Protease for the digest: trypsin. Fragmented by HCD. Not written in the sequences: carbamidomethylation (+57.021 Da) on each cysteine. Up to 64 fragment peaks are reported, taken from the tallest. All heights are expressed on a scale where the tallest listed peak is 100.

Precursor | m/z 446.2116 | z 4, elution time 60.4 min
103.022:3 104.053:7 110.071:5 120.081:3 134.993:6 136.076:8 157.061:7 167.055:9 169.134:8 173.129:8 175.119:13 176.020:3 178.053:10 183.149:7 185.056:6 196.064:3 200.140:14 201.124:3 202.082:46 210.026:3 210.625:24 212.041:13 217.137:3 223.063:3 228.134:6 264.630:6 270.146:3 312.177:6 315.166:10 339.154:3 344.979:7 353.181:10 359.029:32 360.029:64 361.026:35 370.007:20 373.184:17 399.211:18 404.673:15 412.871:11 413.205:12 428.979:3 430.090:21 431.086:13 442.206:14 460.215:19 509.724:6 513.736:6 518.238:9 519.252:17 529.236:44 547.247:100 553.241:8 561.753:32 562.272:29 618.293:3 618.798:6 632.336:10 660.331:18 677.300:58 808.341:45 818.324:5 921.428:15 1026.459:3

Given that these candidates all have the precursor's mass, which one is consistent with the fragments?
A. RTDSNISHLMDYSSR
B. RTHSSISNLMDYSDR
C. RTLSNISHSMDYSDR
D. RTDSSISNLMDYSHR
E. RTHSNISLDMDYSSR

The answer is D.

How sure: high, 99%
Matched peaks: 547.25 b5, 677.30 y5, 202.08 internal SN, 808.34 y6, 529.24 b5-H2O, 561.75 y9++, 562.27 y4, 460.22 b4, 660.33 b6, 399.21 y3, 519.25 a5, 373.18 b3, 921.43 y7, 404.67 y6++, 442.21 b4-H2O, 200.14 internal NL-CO, 175.12 y1, 632.34 a6, 315.17 internal ISN, 518.24 y8++, 173.13 internal SI-CO, 553.24 y9-NH3++, 136.08 Imm-Y, 104.05 Imm-M, 312.18 y2, 509.72 y8-NH3++, 228.13 internal NL, 110.07 Imm-H, 339.15 y5++, 618.29 y10++, 201.12 internal SI